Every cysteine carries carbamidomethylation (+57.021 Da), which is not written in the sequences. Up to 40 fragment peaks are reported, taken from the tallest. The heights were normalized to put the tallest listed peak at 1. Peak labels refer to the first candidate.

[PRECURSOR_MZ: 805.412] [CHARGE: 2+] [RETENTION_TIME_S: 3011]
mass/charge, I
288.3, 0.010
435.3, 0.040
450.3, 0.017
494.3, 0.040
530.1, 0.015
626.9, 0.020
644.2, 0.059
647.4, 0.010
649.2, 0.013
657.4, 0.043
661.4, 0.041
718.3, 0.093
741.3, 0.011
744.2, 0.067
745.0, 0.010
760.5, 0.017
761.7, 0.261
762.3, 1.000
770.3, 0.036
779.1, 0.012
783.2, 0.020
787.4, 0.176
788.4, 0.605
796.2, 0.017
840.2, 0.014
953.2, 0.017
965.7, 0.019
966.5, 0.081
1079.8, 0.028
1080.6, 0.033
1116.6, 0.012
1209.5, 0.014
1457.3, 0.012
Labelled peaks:
y5	494.3
y6	657.4
y7	770.3
y8^2+	435.3
y9	966.5
y10	1080.6
b6	644.2
b7	741.3
Best match: DGDLENPVLYNGAVK[Label:13C(6)]
Conf.: probable, 90%
Alternatives: none in contention
Chemical formula: C64[13C]6H110N18O25; Matched intensity: 12%; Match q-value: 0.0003; Protein match: Endoplasmic reticulum resident protein 29 (Erp29, P57759); Location: 125-139; Precursor neutral mass: 1608.809 Da; Order not shown by the fragments: D1-E5, N11-K15

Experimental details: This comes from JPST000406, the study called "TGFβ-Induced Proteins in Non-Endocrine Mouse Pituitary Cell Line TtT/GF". Source organism: Mus musculus. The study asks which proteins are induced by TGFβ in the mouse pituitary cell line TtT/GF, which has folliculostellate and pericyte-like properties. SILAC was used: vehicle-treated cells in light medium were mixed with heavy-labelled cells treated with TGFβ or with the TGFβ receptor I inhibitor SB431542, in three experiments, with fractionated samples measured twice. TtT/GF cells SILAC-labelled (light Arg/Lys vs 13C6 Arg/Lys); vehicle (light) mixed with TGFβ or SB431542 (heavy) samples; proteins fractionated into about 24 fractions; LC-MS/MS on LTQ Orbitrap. Sample conditions: strain: TtT/GF; material: cultured cells; silac mix: vehicle (light) and TGFβ (heavy); fraction: fraction 1. Digestion: trypsin. Instrument of acquisition: LTQ Orbitrap. Fragment tolerance: 0.5 m/z.